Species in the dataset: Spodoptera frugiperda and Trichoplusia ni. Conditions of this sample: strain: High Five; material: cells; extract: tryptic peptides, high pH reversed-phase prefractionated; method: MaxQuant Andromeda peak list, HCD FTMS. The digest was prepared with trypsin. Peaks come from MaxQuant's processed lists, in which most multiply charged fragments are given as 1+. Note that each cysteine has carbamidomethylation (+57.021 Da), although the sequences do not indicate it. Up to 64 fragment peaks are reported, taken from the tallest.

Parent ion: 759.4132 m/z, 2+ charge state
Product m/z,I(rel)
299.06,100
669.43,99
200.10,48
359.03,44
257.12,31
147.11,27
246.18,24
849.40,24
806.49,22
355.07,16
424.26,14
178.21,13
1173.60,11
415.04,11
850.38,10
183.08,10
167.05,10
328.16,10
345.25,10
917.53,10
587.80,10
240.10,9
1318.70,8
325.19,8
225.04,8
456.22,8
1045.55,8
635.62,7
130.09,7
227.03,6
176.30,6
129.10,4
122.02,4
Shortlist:
* AQQQQQHPVQVVK	99%
Elemental formula: C65H108N22O20; Calculated monoisotopic mass: 1516.8110 Da; Precursor error: +0.5 ppm; Intensity explained: 54%; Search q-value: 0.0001; Protein match: Uncharacterized protein LOC113498436 isoform X2 (LOC113498436, A0A7E5W103); Residues: 310-322; Measured neutral mass: 1516.812 Da; Order not fixed by the main ion series: A1-Q2, P8-Q10
Peak assignments: 669.43 (y6), 200.10 (b2), 257.12 (int QQ), 147.11 (y1), 246.18 (y2), 849.40 (b7), 806.49 (y7), 424.26 (int PVQV), 183.08 (b2-NH3), 328.16 (b3), 345.25 (y3), 917.53 (y8-NH3), 456.22 (b4), 130.09 (y1-NH3), 129.10 (y1-H2O)